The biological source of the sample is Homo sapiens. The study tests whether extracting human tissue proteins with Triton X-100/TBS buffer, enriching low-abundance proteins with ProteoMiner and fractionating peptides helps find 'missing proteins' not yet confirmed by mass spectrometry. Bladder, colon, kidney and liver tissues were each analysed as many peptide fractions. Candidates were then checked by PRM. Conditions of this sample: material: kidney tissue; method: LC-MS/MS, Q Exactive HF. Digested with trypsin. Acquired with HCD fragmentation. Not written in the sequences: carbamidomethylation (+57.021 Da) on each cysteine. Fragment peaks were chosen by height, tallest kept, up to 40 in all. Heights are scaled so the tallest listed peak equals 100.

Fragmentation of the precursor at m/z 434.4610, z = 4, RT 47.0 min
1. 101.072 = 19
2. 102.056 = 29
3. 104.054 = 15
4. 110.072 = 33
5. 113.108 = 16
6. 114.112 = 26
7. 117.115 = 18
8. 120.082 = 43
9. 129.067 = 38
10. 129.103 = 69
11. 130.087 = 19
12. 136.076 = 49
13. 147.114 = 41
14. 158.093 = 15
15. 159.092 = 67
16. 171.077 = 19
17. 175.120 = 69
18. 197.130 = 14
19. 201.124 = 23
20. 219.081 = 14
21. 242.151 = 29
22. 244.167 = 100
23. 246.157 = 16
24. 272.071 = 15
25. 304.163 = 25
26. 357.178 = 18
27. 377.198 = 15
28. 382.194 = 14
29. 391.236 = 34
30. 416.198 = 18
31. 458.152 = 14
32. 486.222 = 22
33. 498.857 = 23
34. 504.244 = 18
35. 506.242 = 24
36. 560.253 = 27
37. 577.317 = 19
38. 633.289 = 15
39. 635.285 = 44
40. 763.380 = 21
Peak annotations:
| m/z | ion |
|---|---|
| 175.120 | y1 +R |
| 246.157 | y2 +A |
| 377.198 | y3 +M |
| 506.242 | y4 +E |
| 635.285 | y5 +E |
| 763.380 | y6 +K |
| 382.194 | y6++ |
| 242.151 | b2 +LQ |
| 357.178 | b3 +D |
| 486.222 | b4 +E |
| 158.093 | y1-NH3 |
| 560.253 | y9-NH3++ |
| 101.072 | Imm-Q |
| 102.056 | Imm-E |
| 104.054 | Imm-M |
Ranking:
  LQDEIQNMKEEMAR 99%
Theoretical neutral mass: 1733.8077 Da
Source protein: Vimentin (VIM, P08670)
Residues: 365-378
Observed mass: 1733.815 Da